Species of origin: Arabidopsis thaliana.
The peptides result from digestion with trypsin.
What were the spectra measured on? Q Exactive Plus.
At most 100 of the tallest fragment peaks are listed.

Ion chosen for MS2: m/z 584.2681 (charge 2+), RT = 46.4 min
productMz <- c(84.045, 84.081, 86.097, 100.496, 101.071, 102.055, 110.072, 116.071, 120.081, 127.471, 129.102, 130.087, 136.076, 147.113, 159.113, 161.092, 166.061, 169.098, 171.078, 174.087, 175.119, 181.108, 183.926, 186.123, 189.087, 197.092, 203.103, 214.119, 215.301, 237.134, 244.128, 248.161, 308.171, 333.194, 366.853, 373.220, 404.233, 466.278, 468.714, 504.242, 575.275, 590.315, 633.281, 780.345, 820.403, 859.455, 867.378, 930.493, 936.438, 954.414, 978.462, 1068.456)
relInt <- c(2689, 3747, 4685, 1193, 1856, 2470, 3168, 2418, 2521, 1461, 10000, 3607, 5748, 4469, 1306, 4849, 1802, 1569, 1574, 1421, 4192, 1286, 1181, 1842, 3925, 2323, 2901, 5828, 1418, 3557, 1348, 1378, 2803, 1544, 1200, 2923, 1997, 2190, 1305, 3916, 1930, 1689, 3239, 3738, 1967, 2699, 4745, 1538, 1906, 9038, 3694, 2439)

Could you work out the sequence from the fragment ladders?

Since the precursor at m/z 584.2681 has charge 2+, its neutral mass is 1166.522 Da.

The y ladder begins at 19.018 (water plus a proton) and is read from the C-terminus:
y1 175.119: +156.101 = R
y? 504.242: +329.123 = an unread stretch
y? 633.281: +129.039 = E
y? 780.345: +147.064 = F
y? 867.378: +87.033 = S
y? 954.414: +87.036 = S
y? 1068.456: +114.042 = N
Last y ion to MH+: 99.07 = V

Combined: VNSSFE<329.123>R. These steps give only the mass of each gap.

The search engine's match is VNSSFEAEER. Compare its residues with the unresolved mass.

AEE weighs 329.122, for the gap of 329.123.
The peptide's calculated mass is 1166.520 Da.

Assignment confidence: 99%
Assigned peaks: 175.119: y1, 504.242: y4, 633.281: y5, 780.345: y6, 867.378: y7, 954.414: y8, 1068.456: y9, 214.119: b2, 468.714: y8-H2O 2+, 197.092: b2-NH3, 186.123: a2, 84.045: E-H2O immonium, 102.055: E immonium, 120.081: F immonium